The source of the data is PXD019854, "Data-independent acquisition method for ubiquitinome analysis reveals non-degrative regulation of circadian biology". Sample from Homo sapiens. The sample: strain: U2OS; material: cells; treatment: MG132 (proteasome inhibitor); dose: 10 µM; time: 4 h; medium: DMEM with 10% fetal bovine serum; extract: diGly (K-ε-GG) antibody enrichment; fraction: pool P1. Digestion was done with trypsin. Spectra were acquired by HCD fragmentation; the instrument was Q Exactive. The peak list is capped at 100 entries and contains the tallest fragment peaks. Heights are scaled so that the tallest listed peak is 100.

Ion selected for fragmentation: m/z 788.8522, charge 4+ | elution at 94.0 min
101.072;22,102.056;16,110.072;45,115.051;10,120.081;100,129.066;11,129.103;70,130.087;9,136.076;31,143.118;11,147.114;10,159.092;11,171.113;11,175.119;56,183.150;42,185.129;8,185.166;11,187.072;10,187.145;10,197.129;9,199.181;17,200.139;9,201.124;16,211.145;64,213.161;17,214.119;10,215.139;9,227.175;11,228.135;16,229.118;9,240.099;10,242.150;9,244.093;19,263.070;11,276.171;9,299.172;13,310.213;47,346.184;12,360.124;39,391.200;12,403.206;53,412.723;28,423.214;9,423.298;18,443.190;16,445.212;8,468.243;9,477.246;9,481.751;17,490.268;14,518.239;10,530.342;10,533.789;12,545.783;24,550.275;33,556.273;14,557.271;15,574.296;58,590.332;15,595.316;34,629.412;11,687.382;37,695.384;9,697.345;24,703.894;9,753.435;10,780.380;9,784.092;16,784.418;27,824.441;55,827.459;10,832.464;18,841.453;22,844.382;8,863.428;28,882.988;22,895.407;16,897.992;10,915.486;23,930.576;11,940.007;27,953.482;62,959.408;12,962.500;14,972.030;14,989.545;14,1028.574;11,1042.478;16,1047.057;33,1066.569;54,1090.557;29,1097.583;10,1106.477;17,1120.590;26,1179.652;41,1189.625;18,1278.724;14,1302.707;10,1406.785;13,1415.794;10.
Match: GGEQAIK(gg)EGGAGGGFGSPM(ox)DIFDM(ox)FFGGGGR (prob. 0.90)
Chemical formula: C135H198N38O46S2
Calculated mass: 3151.3764 Da
Error: +1.0 ppm
Intensity explained: 22%
Bond coverage: 12 of 30
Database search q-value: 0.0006
Protein's organism: Homo sapiens
Measured neutral mass: 3151.380 Da
Labelled peaks:
101.07: immonium Q
102.06: immonium E
115.05: b2
120.08: immonium F
175.12: y1
244.09: b3
346.18: y4
391.20: b7-NH3^2+
403.21: y5
443.19: b5
550.28: y6
556.27: b6
697.35: y7
780.38: y8-CH4SO
844.38: y8
895.41: y9-CH4SO
959.41: y9
1042.48: y10-CH4SO
1106.48: y10